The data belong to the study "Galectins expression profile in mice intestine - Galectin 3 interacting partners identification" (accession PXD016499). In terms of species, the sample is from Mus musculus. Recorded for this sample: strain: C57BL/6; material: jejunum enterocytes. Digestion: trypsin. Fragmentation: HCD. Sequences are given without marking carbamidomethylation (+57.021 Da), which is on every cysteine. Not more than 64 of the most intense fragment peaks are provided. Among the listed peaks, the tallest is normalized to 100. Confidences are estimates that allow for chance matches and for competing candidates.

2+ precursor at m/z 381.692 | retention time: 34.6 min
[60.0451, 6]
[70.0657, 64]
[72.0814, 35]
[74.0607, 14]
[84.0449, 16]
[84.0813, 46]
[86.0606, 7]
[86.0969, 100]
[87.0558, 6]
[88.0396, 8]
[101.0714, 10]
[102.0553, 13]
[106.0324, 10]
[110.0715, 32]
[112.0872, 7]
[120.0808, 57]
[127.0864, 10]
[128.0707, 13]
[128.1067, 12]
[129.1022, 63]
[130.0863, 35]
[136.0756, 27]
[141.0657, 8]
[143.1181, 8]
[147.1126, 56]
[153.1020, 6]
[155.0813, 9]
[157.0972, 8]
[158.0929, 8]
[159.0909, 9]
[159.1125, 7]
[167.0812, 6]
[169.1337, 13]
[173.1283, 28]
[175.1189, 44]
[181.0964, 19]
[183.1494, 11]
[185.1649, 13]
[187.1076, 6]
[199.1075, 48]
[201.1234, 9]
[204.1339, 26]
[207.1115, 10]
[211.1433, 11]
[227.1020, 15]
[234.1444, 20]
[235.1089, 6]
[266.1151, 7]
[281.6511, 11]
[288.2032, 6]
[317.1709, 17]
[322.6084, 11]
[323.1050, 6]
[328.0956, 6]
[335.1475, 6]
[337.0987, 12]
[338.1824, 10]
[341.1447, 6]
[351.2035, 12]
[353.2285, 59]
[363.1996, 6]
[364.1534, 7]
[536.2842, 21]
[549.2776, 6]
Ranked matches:
- (+26.02)-EAGGAFGK (0.80)
Precursor neutral mass: 761.369 Da
Labelled peaks:
[60.0451, 6] ?
[70.0657, 64] ?
[72.0814, 35] ?
[74.0607, 14] ?
[84.0449, 16] imm(E-H2O)
[84.0813, 46] imm(K-NH3)
[86.0606, 7] ?
[86.0969, 100] ?
[87.0558, 6] ?
[88.0396, 8] ?
[101.0714, 10] ?
[102.0553, 13] imm(E)
[106.0324, 10] ?
[110.0715, 32] ?
[112.0872, 7] ?
[120.0808, 57] imm(F)
[127.0864, 10] ?
[128.0707, 13] a1
[128.1067, 12] ?
[129.1022, 63] y1-H2O
[130.0863, 35] y1-NH3
[136.0756, 27] ?
[141.0657, 8] ?
[143.1181, 8] ?
[147.1126, 56] y1
[153.1020, 6] ?
[155.0813, 9] ?
[157.0972, 8] ?
[158.0929, 8] ?
[159.0909, 9] ?
[159.1125, 7] ?
[167.0812, 6] ?
[169.1337, 13] ?
[173.1283, 28] ?
[175.1189, 44] ?
[181.0964, 19] ?
[183.1494, 11] ?
[185.1649, 13] ?
[187.1076, 6] y2-NH3
[199.1075, 48] a2
[201.1234, 9] ?
[204.1339, 26] y2
[207.1115, 10] ?
[211.1433, 11] ?
[227.1020, 15] b2
[234.1444, 20] ?
[235.1089, 6] ?
[266.1151, 7] b3-H2O
[281.6511, 11] ?
[288.2032, 6] ?
[317.1709, 17] ?
[322.6084, 11] ?
[323.1050, 6] ?
[328.0956, 6] ?
[335.1475, 6] ?
[337.0987, 12] ?
[338.1824, 10] ?
[341.1447, 6] b4
[351.2035, 12] y3
[353.2285, 59] ?
[363.1996, 6] ?
[364.1534, 7] ?
[536.2842, 21] y6
[549.2776, 6] ?